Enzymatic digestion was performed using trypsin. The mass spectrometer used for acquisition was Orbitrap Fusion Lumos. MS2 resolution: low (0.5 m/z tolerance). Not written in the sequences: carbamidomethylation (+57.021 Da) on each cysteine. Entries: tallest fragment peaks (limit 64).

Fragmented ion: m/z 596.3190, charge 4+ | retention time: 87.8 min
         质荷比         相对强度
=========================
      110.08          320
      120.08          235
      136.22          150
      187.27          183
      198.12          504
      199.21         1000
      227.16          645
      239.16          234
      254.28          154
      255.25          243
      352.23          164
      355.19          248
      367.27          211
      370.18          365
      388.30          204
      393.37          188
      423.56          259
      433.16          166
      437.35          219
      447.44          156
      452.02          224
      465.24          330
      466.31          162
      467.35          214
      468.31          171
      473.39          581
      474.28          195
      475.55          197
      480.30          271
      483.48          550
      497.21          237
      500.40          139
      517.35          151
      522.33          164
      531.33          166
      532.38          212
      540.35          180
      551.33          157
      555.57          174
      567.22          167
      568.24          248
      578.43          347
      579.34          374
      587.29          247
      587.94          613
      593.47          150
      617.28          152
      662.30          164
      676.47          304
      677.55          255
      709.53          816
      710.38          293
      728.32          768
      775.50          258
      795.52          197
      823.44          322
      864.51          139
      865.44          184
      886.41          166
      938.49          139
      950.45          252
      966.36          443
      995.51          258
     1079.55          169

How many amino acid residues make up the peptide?
It has 22 residues.

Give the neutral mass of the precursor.
The value is 2381.247 Da, the product of (m/z − 1.00728) and 4.

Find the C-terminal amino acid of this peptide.
The residue is arginine (R).

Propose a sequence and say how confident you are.
VPGVLLLTATPEQLGM(ox)ESHFAR (secure)

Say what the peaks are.
709.53 (y12(2+)); 473.39 (y12(3+)); 483.48 (b10(2+)); 579.34 (b6); 110.08 (immonium H); 775.50 (b8-18); 995.51 (b19(2+)); 950.45 (y8); 120.08 (immonium F); 795.52 (y14(2+)); 393.37 (y3); 447.44 (y7(2+)); 254.28 (b3); 617.28 (y5); 864.51 (b9)

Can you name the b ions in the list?
b3, b6, b9, b10 and b19.

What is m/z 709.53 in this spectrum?
The peak at m/z 709.53 comes from y12(2+), that is, the last 12 residues (PEQLGMESHFAR), charge 2+.